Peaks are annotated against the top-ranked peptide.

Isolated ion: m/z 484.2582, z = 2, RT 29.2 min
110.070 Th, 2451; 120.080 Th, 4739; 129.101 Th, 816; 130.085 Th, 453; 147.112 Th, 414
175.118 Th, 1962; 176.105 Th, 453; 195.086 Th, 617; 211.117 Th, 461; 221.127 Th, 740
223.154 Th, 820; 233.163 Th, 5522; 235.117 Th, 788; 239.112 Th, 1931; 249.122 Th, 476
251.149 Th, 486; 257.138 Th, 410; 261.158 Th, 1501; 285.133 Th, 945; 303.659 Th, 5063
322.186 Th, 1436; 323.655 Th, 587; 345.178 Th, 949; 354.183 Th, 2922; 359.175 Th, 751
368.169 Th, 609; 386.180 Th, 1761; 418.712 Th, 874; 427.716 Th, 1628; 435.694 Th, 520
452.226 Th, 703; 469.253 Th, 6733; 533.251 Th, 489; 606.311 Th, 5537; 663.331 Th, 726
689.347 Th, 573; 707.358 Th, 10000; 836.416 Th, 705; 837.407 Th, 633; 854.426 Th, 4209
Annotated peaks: y1+ +R = 175.12, y2+ +F = 322.19, y3+ +F = 469.25, y4+ +H = 606.31, y4++ = 303.66, y5+ +T = 707.36, y5++ = 354.18, y6+ +F = 854.43, y6++ = 427.72, b2+ +IF = 261.16, y3-NH3+ = 452.23, y5-H2O+ = 689.35, y5-H2O++ = 345.18, y6-H2O+ = 836.42, y6-NH3+ = 837.41, y6-H2O++ = 418.71, a2+ = 233.16, int. TH-CO = 211.12, int. FT-CO = 221.13, int. TH = 239.11, int. FT = 249.12, int. HF-CO = 257.14, int. HF = 285.13, int. FTH-H2O = 368.17, int. FTH = 386.18, int. FTHF = 533.25, imm H = 110.07, imm F = 120.08
Plausible peptides:
* IFTHFFR	almost certain, 99%
Calculated mass: 966.5076 Da | Share of listed intensity explained: 90% | Source protein: Na(+)/H(+) antiporter NhaA 2 (nhaA2, A5FBK7) | Protein's organism: Flavobacterium johnsoniae | Measured neutral mass: 966.502 Da

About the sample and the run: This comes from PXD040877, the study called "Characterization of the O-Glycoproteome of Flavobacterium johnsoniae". Derived from Flavobacterium johnsoniae UW101. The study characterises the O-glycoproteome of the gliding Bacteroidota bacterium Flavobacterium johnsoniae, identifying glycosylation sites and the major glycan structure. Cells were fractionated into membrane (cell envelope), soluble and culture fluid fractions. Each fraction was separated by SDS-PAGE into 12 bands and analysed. The digest was prepared with trypsin. Spectra were acquired on Orbitrap Fusion Lumos.